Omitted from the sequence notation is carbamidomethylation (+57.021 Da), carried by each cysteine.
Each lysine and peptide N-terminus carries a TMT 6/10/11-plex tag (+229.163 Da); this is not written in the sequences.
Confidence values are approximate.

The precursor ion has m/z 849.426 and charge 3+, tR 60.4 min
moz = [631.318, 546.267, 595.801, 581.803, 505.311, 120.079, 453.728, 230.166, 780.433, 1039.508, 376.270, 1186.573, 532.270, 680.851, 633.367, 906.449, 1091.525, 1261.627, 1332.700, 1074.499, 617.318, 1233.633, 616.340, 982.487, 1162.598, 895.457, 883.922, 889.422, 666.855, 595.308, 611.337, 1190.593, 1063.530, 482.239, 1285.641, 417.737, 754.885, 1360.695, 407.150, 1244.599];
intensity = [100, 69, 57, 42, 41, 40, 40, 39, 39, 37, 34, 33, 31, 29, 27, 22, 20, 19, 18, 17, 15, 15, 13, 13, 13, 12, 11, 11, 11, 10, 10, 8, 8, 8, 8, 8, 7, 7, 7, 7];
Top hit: QNRYDGQVAVFGSDFQEK (98%)
Formula: C107[13C]8H174N28[15N]2O35 | Explained intensity: 87% | Bonds covered: 13 of 17 | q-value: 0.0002 | From protein: Ubiquitin-like modifier-activating enzyme 1 (Uba1, Q02053) | Position in protein: 448-465 | Species: Mus musculus
Peak annotations:
mz,ion
631.318,b9^2+
546.267,b7^2+
595.801,b8^2+
505.311,y2
120.079,imm(F)
453.728,b5^2+
230.166,cleaved tag
780.433,y4
1039.508,y7
376.270,y1
1186.573,y8
680.851,b10^2+
633.367,y3
906.449,b5
1091.525,b7
1261.627,b9
1332.700,a10
1074.499,b7-NH3
1233.633,a9
616.340,y3-NH3
982.487,y6
1162.598,a8
895.457,y5
883.922,b14^2+
889.422,b5-NH3
611.337,b3-NH3
1190.593,b8
1063.530,a7
482.239,b6^2+
1285.641,y9
1360.695,b10
407.150,int. FGSD
1244.599,b9-NH3

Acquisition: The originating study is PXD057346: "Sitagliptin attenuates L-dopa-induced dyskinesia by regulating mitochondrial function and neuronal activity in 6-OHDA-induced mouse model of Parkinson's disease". The origin of the sample is Mus musculus. Experimental condition: run type: fraction series; material: striatum; mixed conditions: vehicle + L-dopa and sitagliptin + L-dopa; fraction: fraction 09. Peptides were produced with trypsin as the protease. Mass spectrometer Orbitrap Exploris 240, fragmentation HCD.